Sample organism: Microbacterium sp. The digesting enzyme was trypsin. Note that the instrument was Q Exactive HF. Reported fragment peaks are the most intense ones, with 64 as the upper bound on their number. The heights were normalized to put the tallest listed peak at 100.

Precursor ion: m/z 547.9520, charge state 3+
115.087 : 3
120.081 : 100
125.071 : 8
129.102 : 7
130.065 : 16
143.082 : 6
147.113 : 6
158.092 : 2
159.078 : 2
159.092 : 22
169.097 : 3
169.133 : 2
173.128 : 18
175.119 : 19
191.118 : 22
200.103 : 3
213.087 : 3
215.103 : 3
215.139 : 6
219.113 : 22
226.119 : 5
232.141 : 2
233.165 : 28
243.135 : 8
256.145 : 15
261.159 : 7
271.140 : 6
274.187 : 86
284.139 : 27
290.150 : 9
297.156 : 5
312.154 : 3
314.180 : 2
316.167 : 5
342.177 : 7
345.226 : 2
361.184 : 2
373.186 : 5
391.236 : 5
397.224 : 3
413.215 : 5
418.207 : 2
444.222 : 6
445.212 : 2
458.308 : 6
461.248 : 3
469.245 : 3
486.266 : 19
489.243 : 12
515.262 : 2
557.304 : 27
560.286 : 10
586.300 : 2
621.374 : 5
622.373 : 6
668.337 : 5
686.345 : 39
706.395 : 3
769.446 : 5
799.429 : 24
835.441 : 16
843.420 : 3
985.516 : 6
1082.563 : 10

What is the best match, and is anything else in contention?
FAAAAGAPWLEAPDVR
Conf.: 0.99

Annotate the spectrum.
115.09 is internal-AA-CO; 120.08 is immonium F; 143.08 is internal-AA; 158.09 is y1-NH3; 159.09 is immonium W; 169.10 is internal-AP; 175.12 is y1; 191.12 is a2; 200.10 is internal-AAG; 213.09 is internal-PD; 215.10 is internal-DV; 215.14 is internal-LE-CO; 219.11 is b2; 226.12 is internal-GAP; 243.14 is internal-LE; 256.15 is internal-PW-CO; 271.14 is internal-AAAG; 274.19 is y2; 284.14 is internal-PW; 290.15 is b3; 297.16 is internal-AGAP; 312.15 is internal-PDV; 361.18 is b4; 397.22 is internal-PWL; 461.25 is a6; 469.25 is y4-NH3; 486.27 is y4; 489.24 is b6; 557.30 is y5; 560.29 is b7; 668.34 is y6-H2O; 686.35 is y6; 799.43 is y7; 843.42 is b9; 985.52 is y8; 1082.56 is y9

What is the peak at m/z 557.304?
m/z: 557.304 | Ion: y5 | Description: the last 5 residues (APDVR), charge 1+